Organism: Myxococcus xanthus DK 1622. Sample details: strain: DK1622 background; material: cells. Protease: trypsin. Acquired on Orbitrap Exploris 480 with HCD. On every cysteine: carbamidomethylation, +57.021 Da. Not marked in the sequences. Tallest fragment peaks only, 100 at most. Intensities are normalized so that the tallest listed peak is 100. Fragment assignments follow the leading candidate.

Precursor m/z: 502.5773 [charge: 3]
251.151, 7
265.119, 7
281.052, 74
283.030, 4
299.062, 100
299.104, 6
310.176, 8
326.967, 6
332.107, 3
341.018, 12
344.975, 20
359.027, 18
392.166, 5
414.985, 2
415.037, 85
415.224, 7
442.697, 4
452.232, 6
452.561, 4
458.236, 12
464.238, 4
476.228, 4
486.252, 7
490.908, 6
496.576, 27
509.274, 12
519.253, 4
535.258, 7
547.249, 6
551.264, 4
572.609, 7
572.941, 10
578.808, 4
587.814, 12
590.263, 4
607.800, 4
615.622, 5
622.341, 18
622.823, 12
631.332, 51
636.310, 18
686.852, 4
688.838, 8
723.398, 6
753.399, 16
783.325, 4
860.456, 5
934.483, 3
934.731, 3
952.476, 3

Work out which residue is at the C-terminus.
Lysine [K].

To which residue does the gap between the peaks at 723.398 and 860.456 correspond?
The residue mass of histidine (H) is 137.059, which matches the gap of 137.058.

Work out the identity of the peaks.
y_2 +YK 310.176; y_4 +AQ 509.274; y_6 +TL 723.398; y_7 +H 860.456; y_10²⁺ +GKE 587.814; y_11²⁺ +S 631.332; y_12³⁺ +E 464.238; b_3 +DES 332.107; b_7 783.325; b_7²⁺ 392.166; b_8²⁺ +T 442.697; y_8-H2O²⁺ 486.252; y_10-H2O²⁺ 578.808; y_11-NH3²⁺ 622.823; y_12-H2O²⁺ 686.852; b_11-NH3²⁺ 590.263; precursor-H2O³⁺ 496.576

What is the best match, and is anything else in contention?
DESGKEHTLAQYK
Estimated probability: 99%